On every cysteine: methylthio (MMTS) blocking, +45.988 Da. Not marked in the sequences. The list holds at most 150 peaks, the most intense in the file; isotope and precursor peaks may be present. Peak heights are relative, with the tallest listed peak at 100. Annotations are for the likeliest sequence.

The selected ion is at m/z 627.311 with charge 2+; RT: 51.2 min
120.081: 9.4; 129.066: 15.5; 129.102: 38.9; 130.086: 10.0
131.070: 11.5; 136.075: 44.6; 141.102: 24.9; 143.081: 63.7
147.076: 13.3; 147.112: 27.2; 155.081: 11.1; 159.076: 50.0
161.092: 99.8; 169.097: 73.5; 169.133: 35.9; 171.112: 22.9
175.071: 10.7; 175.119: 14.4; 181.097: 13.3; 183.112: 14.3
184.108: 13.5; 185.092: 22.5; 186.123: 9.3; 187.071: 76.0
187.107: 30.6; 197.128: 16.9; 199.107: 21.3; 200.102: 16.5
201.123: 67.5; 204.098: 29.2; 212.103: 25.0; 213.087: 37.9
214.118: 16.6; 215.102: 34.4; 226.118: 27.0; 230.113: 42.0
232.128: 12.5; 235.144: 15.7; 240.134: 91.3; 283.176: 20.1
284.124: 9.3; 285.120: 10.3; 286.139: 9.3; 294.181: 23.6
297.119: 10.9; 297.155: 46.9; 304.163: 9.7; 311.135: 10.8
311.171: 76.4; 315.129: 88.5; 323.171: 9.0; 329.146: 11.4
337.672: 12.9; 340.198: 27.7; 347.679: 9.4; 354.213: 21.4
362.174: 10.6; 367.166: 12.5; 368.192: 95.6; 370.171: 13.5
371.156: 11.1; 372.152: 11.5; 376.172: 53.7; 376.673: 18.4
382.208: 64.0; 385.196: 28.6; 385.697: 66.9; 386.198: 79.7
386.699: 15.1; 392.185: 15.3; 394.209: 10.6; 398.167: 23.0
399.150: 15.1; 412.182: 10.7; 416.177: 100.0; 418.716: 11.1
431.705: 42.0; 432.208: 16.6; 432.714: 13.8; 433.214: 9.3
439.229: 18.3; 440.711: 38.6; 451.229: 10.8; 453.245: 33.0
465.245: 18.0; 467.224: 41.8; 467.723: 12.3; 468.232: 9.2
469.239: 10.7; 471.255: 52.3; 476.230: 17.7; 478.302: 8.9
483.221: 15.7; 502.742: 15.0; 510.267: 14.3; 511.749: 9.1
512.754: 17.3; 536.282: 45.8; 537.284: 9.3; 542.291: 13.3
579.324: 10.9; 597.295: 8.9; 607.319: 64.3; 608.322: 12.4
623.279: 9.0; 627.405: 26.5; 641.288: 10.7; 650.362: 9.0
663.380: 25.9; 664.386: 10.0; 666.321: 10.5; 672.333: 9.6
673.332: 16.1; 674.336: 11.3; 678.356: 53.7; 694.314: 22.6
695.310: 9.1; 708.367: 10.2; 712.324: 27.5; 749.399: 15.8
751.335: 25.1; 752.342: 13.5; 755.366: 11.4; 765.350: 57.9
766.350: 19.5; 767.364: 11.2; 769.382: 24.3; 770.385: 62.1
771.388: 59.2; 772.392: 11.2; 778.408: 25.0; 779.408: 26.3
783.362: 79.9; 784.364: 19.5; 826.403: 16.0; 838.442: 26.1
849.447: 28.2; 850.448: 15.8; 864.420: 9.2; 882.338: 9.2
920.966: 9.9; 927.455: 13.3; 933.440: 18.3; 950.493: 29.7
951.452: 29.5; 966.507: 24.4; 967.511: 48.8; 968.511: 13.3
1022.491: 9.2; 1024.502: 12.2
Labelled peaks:
143.081,y2-H2O+
159.076,a2+
161.092,y2+
187.071,b2+
200.102,GAA internal
214.118,y3-H2O+
226.118,PGA internal
232.128,y3+
240.134,AAP internal
297.119,b3-H2O+
297.155,PGAA internal
311.171,AAAP internal
315.129,b3+
368.192,PGAAA internal
382.208,PAAAA internal
398.167,b4-H2O+
399.150,b4-NH3+
416.177,b4+
465.245,PGAAAP internal
471.255,y6+
542.291,y7+
623.279,b7-H2O+
641.288,b7+
694.314,b8-H2O+
712.324,b8+
755.366,a9+
765.350,b9-H2O+
766.350,b9-H2O+ isotope
783.362,b9+
784.364,b9+ isotope
838.442,y11+
933.440,b11-H2O+
951.452,b11+
1022.491,b12+
Candidate: DAQTPGAAAPAAAAA (confidence 99%)
PTMs: none
Chemical formula: C52H84N16O20
Cleavages seen: 9 of 14
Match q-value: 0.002
Specificity: one end was not made by the enzyme

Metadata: The specimen is from Marchantia polymorpha. The protease here was trypsin. Peptides were fragmented with HCD and the spectra were recorded on Orbitrap Exploris 480.